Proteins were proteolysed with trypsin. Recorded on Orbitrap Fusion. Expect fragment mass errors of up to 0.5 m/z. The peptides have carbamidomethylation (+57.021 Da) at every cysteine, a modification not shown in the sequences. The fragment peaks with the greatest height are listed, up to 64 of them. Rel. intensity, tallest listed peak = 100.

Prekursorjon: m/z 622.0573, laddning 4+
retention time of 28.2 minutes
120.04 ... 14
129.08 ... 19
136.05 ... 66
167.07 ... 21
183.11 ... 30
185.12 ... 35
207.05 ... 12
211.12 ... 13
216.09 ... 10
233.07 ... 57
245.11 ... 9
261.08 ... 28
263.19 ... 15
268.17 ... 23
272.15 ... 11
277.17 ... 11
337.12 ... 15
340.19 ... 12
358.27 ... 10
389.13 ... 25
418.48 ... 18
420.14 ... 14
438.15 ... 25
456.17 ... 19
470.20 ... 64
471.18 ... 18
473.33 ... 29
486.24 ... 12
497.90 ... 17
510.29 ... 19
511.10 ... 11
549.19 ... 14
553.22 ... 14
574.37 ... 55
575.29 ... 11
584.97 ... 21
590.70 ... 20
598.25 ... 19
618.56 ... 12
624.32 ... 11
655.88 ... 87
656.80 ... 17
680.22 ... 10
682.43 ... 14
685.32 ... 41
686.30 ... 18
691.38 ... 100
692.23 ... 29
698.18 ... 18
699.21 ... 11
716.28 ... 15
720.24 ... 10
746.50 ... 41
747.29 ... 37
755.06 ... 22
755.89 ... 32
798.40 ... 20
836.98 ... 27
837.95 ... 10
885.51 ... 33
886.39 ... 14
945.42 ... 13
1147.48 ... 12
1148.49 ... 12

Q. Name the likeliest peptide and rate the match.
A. {"EMPLGSTPYQAYSDFLSKPTPR": "secure"}

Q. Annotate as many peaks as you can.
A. 120.04 is F immonium | 136.05 is Y immonium | 233.07 is a2 | 261.08 is b2 | 272.15 is y2 | 358.27 is b3 | 470.20 is y4 | 473.33 is y8++ | 574.37 is y10++ | 590.70 is y15+++ | 598.25 is y5 | 655.88 is y11++ | 685.32 is y6 | 686.30 is y6 isotope | 691.38 is y12++ | 698.18 is b7-H2O | 716.28 is b7 | 746.50 is y13-H2O++ | 755.89 is y13++ | 798.40 is y7 | 836.98 is y14++ | 885.51 is y15++ | 945.42 is y8 | 1147.48 is y10

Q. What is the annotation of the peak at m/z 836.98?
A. The annotation at m/z 836.98 is y14++, which stands for the last 14 residues (YQAYSDFLSKPTPR), charge 2+.

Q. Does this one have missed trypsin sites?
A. None.